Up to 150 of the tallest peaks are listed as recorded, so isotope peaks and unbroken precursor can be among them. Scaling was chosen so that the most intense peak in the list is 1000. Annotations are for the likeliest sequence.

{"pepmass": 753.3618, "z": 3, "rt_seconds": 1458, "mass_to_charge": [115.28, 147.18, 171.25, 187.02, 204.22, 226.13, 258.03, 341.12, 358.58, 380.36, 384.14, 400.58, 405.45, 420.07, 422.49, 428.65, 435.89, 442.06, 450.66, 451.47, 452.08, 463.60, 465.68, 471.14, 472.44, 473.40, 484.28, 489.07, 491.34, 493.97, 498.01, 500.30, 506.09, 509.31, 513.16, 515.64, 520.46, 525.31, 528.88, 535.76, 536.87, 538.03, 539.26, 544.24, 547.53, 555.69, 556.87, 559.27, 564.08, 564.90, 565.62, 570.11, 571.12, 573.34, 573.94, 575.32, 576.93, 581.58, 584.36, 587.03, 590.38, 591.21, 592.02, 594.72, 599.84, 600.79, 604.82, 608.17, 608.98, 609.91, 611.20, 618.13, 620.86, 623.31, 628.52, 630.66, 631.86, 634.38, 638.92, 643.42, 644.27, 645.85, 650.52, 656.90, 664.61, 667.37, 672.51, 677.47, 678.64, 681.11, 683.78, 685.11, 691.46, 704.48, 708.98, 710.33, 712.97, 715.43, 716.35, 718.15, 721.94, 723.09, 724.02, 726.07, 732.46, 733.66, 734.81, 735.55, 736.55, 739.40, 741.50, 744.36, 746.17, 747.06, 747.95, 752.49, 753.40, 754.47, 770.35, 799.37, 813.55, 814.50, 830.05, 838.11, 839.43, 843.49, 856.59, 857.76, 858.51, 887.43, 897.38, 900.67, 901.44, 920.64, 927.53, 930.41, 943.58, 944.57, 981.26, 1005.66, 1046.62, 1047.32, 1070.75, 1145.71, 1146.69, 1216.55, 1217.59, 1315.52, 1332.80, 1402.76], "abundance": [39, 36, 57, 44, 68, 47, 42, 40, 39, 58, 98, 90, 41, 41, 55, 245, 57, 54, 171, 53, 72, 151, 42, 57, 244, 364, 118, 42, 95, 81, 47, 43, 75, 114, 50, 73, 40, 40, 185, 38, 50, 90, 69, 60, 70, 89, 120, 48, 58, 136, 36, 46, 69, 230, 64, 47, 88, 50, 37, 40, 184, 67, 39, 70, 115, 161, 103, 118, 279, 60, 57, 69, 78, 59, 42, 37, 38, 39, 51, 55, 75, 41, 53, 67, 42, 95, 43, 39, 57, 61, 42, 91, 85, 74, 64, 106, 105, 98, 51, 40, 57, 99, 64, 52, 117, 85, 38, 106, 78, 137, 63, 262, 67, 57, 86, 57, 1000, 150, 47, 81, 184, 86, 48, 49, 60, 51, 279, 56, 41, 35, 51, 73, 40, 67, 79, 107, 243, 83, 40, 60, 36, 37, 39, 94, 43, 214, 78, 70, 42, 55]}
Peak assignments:
* 147.18 = y1
* 204.22 = y2
* 473.40 = y5
* 856.59 = y8
* 943.58 = y9
* 472.44 = y9++
* 830.05 = y17++
* 187.02 = b2
* 715.43 = b6
* 843.49 = b7
* 422.49 = b7++
* 930.41 = b8
* 509.31 = b9++
* 538.03 = b10++
* 573.34 = b11++
* 1216.55 = b12
* 608.98 = b12++
* 1315.52 = b13
* 1402.76 = b14
* 599.84 = b12-H2O++ or y18-H2O+++
* 716.35 = b6 M+1
* 857.76 = y8 M+1
* 944.57 = y9 M+1
* 1217.59 = b12 M+1
Proposed peptides:
  ADEQRDQSSGAAVSPK(carb)DPATGK - 85%
  anything else - 15%
Modified residues: carbamylation on K16; Monoisotopic mass: 2257.0571 Da; Intensity explained: 24%; Bonds covered: 14 of 21; Observed mass: 2257.064 Da

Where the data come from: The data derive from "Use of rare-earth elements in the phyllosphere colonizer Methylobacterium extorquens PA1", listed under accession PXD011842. The material is from Methylorubrum extorquens PA1. Cleaved with trypsin. The mass spectrometer used was Orbitrap Fusion, with HCD as the fragmentation method. Expect fragment mass errors of up to 0.5 m/z.